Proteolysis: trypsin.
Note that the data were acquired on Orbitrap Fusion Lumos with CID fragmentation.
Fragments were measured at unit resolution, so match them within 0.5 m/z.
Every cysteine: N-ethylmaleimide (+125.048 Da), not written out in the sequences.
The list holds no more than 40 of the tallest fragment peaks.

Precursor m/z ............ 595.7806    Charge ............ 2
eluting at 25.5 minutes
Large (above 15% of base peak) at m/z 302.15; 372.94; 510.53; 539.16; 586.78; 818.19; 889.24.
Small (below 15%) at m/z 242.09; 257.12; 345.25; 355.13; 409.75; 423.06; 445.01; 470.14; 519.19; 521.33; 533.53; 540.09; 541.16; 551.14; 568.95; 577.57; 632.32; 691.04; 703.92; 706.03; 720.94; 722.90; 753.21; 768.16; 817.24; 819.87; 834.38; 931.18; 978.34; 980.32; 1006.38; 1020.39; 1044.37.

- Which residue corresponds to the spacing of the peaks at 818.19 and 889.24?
  Measured gap 71.05 versus residue mass 71.04: a match to alanine (A).

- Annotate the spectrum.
  y4 at 521.33, y7 at 818.19, y7^2 at 409.75, y8 at 889.24, y8^2 at 445.01, y9 at 1020.39, y9^2 at 510.53, b3 at 302.15, b4 at 372.94, b5 at 470.14, b6 at 541.16, b10 at 1044.37, y5-18 at 632.32, b4-18 at 355.13, a4 at 345.25, prec-18^2 at 586.78

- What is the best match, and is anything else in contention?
  GIMAPAENEMK
Posterior probability: 0.99

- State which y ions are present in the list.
  y4, y7, y8 and y9.

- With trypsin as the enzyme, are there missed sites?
  No.